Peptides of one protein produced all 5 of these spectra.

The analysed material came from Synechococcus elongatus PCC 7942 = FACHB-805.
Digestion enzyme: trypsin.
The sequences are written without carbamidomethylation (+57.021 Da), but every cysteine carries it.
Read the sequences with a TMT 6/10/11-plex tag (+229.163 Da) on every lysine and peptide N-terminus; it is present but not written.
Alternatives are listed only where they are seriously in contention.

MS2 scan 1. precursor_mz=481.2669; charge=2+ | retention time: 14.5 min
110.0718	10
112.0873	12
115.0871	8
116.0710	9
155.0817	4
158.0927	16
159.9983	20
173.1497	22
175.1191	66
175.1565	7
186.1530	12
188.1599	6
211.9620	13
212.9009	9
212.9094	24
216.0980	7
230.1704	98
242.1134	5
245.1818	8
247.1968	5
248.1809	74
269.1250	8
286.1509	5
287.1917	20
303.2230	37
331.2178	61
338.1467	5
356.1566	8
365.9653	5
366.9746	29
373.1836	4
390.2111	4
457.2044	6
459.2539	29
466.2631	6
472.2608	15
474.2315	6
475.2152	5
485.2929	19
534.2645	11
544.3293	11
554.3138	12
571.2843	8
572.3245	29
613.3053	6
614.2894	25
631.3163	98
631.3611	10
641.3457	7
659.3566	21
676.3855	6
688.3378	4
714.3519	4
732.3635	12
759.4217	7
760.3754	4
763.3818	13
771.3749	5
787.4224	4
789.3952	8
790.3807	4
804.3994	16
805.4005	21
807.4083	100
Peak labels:
112.0873: immonium R-NH3
158.0927: y1-NH3
175.1191: y1
230.1704: tag ion
242.1134: internal PGS
286.1509: y2-NH3
303.2230: a1
331.2178: b1
373.1836: y3-NH3
390.2111: y3
457.2044: internal PGSSQ
472.2608: precursor-H2O++
485.2929: b3
534.2645: y5
544.3293: a4
554.3138: b4-H2O
572.3245: b4
613.3053: y6-H2O
614.2894: y6-NH3
631.3163: y6
631.3611: a5
641.3457: b5-H2O
659.3566: b5
759.4217: a6
787.4224: b6
Proposed sequence: TPGSSQR
Conf.: near certain

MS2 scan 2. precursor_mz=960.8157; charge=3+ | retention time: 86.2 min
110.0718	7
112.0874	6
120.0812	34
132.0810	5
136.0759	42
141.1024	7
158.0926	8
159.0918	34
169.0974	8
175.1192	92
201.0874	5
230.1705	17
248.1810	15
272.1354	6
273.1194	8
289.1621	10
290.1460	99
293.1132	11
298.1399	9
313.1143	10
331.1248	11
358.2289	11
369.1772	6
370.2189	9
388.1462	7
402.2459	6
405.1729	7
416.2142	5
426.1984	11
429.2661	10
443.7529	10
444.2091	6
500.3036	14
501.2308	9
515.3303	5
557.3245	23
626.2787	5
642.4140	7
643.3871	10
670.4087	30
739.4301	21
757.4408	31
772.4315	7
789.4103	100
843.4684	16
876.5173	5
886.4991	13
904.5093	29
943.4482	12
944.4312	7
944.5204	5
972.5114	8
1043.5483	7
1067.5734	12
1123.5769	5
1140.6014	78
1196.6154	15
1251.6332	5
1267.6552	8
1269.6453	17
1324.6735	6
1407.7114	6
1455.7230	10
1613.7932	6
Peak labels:
112.0874: immonium R-NH3
120.0812: immonium F
136.0759: immonium Y
141.1024: internal PA-CO
158.0926: y1-NH3
159.0918: immonium W
169.0974: internal PA
175.1192: y1
201.0874: internal EA
230.1705: tag ion
272.1354: y2-NH3
289.1621: y2
293.1132: internal YE
298.1399: internal EPA
358.2289: b1
369.1772: internal PAEA
402.2459: y3
429.2661: b2
500.3036: b3
515.3303: y4
557.3245: b4
626.2787: internal PAEAEQ
642.4140: a5
643.3871: y5
670.4087: b5
739.4301: b6-H2O
757.4408: b6
772.4315: y6
843.4684: y7
876.5173: a7
886.4991: b7-H2O
904.5093: b7
972.5114: y8
1043.5483: y9
1067.5734: b8
1123.5769: y10-NH3
1140.6014: y10
1196.6154: b9
1251.6332: y11-H2O
1267.6552: b10
1269.6453: y11
1324.6735: b11
1407.7114: b12-H2O
1455.7230: y12
1613.7932: y14
Proposed sequence: QAAGISFYEAGTWEPAEAEQLINR
Conf.: near certain

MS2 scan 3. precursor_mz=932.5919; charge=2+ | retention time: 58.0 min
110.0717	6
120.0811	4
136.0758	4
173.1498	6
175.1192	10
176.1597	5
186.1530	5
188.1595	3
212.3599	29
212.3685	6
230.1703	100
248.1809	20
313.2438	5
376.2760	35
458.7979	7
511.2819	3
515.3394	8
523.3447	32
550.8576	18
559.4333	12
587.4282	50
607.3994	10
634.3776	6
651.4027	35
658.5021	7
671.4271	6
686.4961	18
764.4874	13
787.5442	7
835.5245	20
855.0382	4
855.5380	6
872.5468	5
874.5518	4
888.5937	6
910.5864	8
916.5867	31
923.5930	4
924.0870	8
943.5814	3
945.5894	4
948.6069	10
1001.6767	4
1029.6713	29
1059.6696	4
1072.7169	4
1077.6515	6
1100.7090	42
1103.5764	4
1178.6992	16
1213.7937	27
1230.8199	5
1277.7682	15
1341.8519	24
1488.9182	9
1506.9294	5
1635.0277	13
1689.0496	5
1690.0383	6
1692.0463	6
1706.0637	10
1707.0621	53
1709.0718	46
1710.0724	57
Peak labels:
120.0811: immonium F
230.1703: tag ion
376.2760: y1
515.3394: b5++
523.3447: y2
550.8576: b6++
559.4333: a1
587.4282: b1
607.3994: b7++
634.3776: y3-NH3
651.4027: y3
658.5021: a2
671.4271: b8++
686.4961: b2
764.4874: y4
787.5442: b3
835.5245: y5
888.5937: a4
916.5867: b4
923.5930: precursor-H2O++
924.0870: precursor-NH3++
948.6069: y6
1001.6767: a5
1029.6713: b5
1072.7169: a6
1077.6515: y7
1100.7090: b6
1178.6992: y8
1213.7937: b7
1277.7682: y9
1341.8519: b8
1488.9182: b9
Proposed sequence: KVTEIAIQFK
Conf.: near certain

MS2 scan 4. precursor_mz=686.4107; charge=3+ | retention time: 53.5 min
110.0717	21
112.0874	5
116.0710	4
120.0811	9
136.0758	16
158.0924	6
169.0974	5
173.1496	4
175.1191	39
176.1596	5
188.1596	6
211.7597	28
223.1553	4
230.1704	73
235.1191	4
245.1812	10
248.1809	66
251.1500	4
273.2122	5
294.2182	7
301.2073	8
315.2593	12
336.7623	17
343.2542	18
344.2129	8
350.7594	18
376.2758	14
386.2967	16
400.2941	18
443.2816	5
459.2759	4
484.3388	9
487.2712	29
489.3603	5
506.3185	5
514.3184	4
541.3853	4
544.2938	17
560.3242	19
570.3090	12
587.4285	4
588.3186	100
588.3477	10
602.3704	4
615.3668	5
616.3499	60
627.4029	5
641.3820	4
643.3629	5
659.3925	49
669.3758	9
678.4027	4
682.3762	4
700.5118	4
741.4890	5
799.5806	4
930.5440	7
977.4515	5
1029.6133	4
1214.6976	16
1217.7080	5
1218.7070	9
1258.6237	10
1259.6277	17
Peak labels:
110.0717: immonium H
112.0874: immonium R-NH3
136.0758: immonium Y
158.0924: y1-NH3
175.1191: y1
230.1704: tag ion
294.2182: b1++
350.7594: b2++
400.2941: b3++
484.3388: b5++
587.4285: b1
700.5118: b2
799.5806: b3
977.4515: y7
1258.6237: y10
Proposed sequence: KLVPAIYEMHLER
Conf.: very likely

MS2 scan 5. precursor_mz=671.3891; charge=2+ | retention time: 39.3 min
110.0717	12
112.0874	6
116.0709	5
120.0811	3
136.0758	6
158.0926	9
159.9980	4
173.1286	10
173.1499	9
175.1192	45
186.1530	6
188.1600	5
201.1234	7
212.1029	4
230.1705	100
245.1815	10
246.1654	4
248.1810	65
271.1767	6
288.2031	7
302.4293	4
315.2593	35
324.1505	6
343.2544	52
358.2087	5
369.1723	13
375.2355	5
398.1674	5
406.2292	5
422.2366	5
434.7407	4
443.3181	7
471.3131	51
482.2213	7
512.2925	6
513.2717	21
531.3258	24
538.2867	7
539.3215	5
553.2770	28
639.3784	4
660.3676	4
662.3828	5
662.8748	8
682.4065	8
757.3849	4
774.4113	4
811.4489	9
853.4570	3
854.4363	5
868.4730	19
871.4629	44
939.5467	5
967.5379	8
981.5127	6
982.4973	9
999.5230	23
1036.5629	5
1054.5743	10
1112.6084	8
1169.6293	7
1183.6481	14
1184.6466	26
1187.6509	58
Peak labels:
112.0874: immonium R-NH3
158.0926: y1-NH3
173.1286: internal SL-CO
175.1192: y1
201.1234: internal SL
212.1029: internal PN
230.1705: tag ion
271.1767: y2-NH3
288.2031: y2
315.2593: a1
343.2544: b1
358.2087: y3-NH3
375.2355: y3
398.1674: internal PNEG
443.3181: a2
471.3131: b2
531.3258: y5
660.3676: y6
662.3828: precursor-H2O++
662.8748: precursor-NH3++
682.4065: b4
757.3849: y7-NH3
774.4113: y7
811.4489: b5
853.4570: y8-H2O
854.4363: y8-NH3
868.4730: b6
871.4629: y8
939.5467: a7
967.5379: b7
981.5127: y9-H2O
982.4973: y9-NH3
999.5230: y9
1036.5629: b8-H2O
1054.5743: b8
Proposed sequence: IQPNEGVSLR
Conf.: near certain

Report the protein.
Glucose-6-phosphate 1-dehydrogenase (zwf, P29686).

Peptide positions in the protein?
KLVPAIYEMHLER (38-50), KVTEIAIQFK (365-374), IQPNEGVSLR (398-407), TPGSSQR (412-418), QAAGISFYEAGTWEPAEAEQLINR (480-503).

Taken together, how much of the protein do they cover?
They cover 13% of the protein, 64 of its 511 residues.